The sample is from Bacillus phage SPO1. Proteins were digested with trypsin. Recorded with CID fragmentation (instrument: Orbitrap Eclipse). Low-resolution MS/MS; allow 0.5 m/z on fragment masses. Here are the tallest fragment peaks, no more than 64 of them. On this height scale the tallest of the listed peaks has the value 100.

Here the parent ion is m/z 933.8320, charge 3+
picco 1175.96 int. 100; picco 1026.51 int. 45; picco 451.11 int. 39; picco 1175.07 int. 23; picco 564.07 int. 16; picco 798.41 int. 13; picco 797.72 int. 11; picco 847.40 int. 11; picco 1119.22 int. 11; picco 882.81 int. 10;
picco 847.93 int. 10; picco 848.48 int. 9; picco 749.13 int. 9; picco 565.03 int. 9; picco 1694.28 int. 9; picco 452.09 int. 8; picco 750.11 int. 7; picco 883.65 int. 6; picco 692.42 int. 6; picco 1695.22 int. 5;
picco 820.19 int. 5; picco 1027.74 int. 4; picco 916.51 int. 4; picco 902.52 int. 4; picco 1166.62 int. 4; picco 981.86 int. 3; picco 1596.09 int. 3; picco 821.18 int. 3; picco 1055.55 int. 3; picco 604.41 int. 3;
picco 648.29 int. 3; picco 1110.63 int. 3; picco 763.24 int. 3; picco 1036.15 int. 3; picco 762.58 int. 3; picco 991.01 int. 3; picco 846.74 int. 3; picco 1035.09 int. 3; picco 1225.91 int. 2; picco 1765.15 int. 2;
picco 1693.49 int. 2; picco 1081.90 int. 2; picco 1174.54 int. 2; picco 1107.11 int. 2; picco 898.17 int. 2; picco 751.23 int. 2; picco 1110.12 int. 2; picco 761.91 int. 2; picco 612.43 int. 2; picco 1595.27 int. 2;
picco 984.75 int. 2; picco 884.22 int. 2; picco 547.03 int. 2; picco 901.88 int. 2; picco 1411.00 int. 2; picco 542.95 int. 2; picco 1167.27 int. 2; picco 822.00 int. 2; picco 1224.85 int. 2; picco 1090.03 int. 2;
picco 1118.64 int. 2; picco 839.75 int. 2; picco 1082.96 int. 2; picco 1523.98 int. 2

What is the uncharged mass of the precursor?
The value is 2798.474 Da, the product of (m/z − 1.00728) and 3.

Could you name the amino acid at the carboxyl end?
Lysine, symbol K.

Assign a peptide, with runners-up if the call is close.
(tmtpro)-SGETEDSTIADIAVATNAGQIK(tmtpro) [0.99]

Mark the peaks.
451.11 [y1]; 452.09 [y1 isotope]; 564.07 [y2]; 692.42 [y3]; 749.13 [y4]; 797.72 [b13 2+]; 820.19 [y5]; 847.40 [b14 2+]; 882.81 [b15 2+]; 1026.51 [b18 2+]; 1175.07 [b21 2+]; 1175.96 [y20 2+]; 1693.49 [b14]

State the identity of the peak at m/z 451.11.
What appears at m/z 451.11 is y1, namely the last residue (K), charge 1+.

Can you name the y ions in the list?
y1, y2, y3, y4, y5 and y20.

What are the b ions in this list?
b13, b14, b15, b18 and b21.

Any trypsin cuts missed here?
None were missed.